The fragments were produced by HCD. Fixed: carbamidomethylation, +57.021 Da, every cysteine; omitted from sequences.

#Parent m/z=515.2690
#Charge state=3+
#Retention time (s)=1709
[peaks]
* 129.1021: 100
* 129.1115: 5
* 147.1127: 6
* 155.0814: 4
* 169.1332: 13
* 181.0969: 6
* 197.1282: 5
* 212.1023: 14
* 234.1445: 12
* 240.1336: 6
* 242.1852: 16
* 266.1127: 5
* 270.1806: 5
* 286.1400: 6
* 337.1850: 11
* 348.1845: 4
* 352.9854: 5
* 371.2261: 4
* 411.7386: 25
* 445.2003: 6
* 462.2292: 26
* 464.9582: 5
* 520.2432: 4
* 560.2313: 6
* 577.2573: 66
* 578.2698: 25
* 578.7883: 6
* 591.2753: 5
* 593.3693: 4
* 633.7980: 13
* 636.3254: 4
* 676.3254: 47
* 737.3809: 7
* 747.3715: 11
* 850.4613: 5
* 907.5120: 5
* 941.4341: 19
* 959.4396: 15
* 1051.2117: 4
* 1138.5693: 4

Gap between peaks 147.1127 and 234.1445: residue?
The peaks are 87.0318 apart, matching serine (S) with residue mass 87.0320.

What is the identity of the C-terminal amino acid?
It is lysine (K).

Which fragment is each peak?
147.1127: y1 +K; 234.1445: y2 +S; 348.1845: y3 +N; 462.2292: y4 +N; 577.2573: y5 +D; 676.3254: y6 +V; 242.1852: b2 +LK; 371.2261: b3 +E; 129.1021: y1-H2O; 445.2003: y4-NH3; 560.2313: y5-NH3; 959.4396: y9-H2O; 850.4613: b8-H2O; 169.1332: int(PV-CO); 197.1282: int(PV); 286.1400: int(AVD)

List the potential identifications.
* LKEPVETAVDNNSK (almost certain, 99%)

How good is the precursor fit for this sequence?
The mass error is -2.4 ppm, as the calculated m/z is 515.2703.

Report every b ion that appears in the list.
b2 and b3.